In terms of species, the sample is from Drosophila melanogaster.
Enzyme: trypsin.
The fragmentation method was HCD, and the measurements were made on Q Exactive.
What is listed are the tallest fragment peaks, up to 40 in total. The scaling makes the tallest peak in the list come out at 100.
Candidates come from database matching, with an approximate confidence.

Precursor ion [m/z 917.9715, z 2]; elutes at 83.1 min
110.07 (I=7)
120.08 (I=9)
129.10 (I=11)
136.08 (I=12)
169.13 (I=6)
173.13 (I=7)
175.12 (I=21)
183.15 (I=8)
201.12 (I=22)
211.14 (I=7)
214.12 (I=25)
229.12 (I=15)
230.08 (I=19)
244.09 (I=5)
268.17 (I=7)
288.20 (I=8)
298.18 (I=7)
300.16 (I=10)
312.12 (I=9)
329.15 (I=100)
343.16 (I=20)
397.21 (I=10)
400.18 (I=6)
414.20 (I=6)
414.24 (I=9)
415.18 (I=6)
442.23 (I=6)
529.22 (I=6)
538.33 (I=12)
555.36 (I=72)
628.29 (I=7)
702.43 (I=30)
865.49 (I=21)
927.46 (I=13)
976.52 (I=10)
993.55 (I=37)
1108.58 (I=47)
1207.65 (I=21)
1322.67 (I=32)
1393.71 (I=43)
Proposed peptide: VNDIADVDQYFPGLLR
Est. probability: 0.99
Chemical formula: C83H127N21O26
Mass error: +1.3 ppm
Matched intensity: 87%
Bond coverage: 12 of 15
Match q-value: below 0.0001
Order not fixed by the main ion series: V1-N2, P12-L14
Ions assigned:
120.08 → immonium F
136.08 → immonium Y
175.12 → y1
201.12 → internal DI-CO
214.12 → b2
229.12 → internal DI
230.08 → internal ND
244.09 → internal DQ
268.17 → internal PGL
288.20 → y2
300.16 → internal DIA
312.12 → b3-NH3
329.15 → b3
343.16 → internal NDI
414.20 → internal NDIA
415.18 → internal DIAD
442.23 → b4
538.33 → y5-NH3
555.36 → y5
628.29 → b6
702.43 → y6
865.49 → y7
976.52 → y8-NH3
993.55 → y8
1108.58 → y9
1207.65 → y10
1322.67 → y11
1393.71 → y12